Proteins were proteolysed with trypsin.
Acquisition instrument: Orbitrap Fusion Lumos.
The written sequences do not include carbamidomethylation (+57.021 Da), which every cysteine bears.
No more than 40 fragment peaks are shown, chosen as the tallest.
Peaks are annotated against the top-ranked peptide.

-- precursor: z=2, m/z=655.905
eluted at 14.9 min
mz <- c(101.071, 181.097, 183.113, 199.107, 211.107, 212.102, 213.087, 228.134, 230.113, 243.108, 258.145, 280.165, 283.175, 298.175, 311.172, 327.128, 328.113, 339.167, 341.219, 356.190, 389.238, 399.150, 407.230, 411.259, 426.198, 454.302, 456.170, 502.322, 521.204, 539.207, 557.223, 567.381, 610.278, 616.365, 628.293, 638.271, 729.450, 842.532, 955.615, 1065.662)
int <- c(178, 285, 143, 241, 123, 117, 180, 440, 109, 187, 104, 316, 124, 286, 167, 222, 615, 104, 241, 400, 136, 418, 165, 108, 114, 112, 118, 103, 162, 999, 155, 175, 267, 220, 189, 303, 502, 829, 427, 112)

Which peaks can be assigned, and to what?
immonium Q at 101.071; b2-NH3 at 211.107; b2 at 228.134; y2-H2O at 258.145; b3-NH3 at 339.167; int. LLN at 341.219; b3 at 356.190; y3 at 389.238; int. ILLN at 454.302; y4 at 502.322; y5 at 616.365; y6 at 729.450; y7 at 842.532; y8 at 955.615; y9-H2O at 1065.662

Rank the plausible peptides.
LNQILLNLLEK
Conf.: 99%

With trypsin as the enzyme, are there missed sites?
None.